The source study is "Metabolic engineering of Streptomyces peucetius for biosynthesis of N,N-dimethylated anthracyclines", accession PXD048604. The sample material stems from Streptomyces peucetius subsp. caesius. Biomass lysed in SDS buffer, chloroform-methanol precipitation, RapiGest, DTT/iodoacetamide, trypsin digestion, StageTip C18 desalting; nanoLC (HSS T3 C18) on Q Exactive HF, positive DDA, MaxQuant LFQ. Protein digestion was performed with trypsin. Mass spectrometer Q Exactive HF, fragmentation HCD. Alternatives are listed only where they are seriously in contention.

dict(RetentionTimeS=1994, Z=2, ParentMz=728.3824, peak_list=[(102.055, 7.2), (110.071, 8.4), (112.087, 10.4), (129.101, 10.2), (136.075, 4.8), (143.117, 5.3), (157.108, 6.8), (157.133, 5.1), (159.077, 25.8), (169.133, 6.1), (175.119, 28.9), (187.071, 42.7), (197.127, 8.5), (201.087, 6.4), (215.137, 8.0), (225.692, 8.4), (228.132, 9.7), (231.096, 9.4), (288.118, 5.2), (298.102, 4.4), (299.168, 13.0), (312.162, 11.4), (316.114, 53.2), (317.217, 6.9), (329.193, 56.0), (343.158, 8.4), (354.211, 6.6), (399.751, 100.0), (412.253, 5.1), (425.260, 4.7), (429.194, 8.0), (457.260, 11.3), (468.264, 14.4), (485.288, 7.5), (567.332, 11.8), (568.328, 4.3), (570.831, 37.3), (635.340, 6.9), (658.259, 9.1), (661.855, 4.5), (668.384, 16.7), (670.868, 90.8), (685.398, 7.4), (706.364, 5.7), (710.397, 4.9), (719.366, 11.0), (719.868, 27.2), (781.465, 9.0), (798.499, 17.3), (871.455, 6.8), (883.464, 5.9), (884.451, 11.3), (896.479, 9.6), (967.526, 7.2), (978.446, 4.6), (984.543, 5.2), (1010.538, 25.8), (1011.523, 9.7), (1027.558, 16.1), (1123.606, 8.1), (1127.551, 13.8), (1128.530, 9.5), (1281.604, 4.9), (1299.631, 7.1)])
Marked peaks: 399.751 = y7(2+); 670.868 = y12(2+); 329.193 = y3; 316.114 = b3; 187.071 = b2; 570.831 = y10(2+); 175.119 = y1; 719.868 = p-NH3(2+); 159.077 = a2; 1010.538 = y9-NH3; 798.499 = y7; 668.384 = y6-NH3; 1027.558 = y9; 468.264 = y4-NH3; 1127.551 = b10; 567.332 = y5-NH3; 312.162 = y3-NH3; 457.260 = y8(2+); 719.366 = p-H2O(2+); 112.087 = immonium R-NH3; 228.132 = int. IN; 896.479 = y8-NH3; 658.259 = b6; 781.465 = y7-NH3; 197.127 = int. LT-H2O; 343.158 = int. IND; 1123.606 = y10-NH3; 429.194 = b4; 215.137 = int. LT; 485.288 = y4; 685.398 = y6; 102.055 = immonium E; 635.340 = y11(2+); 157.108 = y1-H2O; 201.087 = int. AE; 288.118 = a3; 661.855 = y12-H2O(2+); 298.102 = b3-H2O
Shortlist:
1. DAEINDLTVRPGR (very strong)
Modifications: none
Theoretical neutral mass: 1454.7478 Da
Precursor error: +1.7 ppm
Share of listed intensity explained: 81%
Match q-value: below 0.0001
From protein: SDR family oxidoreductase (OGH68_25935, A0ABY6IEG0)
Position in protein: 217-229
Measured neutral mass: 1454.750 Da
Residues the ladder does not order: T8-V9, P11-G12